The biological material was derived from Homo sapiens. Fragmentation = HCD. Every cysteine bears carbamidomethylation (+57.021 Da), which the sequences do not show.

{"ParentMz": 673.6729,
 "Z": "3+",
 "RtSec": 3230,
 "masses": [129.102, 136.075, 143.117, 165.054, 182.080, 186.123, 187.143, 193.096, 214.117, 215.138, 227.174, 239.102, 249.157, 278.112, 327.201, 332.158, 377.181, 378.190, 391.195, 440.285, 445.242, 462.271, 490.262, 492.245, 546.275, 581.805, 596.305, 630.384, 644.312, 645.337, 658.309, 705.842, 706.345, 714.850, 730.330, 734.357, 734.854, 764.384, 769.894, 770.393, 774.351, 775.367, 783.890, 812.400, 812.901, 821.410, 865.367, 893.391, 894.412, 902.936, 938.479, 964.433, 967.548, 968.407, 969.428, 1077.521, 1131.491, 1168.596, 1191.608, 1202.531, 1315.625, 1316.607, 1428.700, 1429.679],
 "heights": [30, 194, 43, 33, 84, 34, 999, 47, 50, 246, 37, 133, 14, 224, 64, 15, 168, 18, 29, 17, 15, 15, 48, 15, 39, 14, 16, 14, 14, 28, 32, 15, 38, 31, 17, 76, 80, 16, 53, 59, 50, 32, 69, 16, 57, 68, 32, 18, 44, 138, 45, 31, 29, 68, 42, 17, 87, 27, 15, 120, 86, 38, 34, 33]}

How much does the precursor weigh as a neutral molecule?
2017.997 Da. Working: subtract the proton mass 1.00728 from the m/z, then multiply by 3.

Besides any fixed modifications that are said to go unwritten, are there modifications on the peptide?
Nope.

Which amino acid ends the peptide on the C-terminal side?
Tyrosine (Y)

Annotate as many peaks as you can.
ion	m/z
imm. Y	136.075
y1	182.080
int NV-CO	186.123
a2	187.143
int NV	214.117
b2	215.138
int LL	227.174
y2	239.102
int YN	278.112
int NVL	327.201
y4-H2O	377.181
int LYN	391.195
int NVLL	440.285
int LYNV	490.262
b4	492.245
y12 2+	658.309
y13-NH3 2+	706.345
y13 2+	714.850
y14 2+	764.384
y7	774.351
b14 2+	812.901
y15 2+	821.410
y16 2+	902.936
y10	1131.491
y11	1202.531
y12	1315.625
y13	1428.700

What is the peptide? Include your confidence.
TLYNVLLAYGHHNQGVGY
Reliability: almost certain

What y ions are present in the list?
y1, y2, y7, y10, y11, y12, y13, y14, y15 and y16.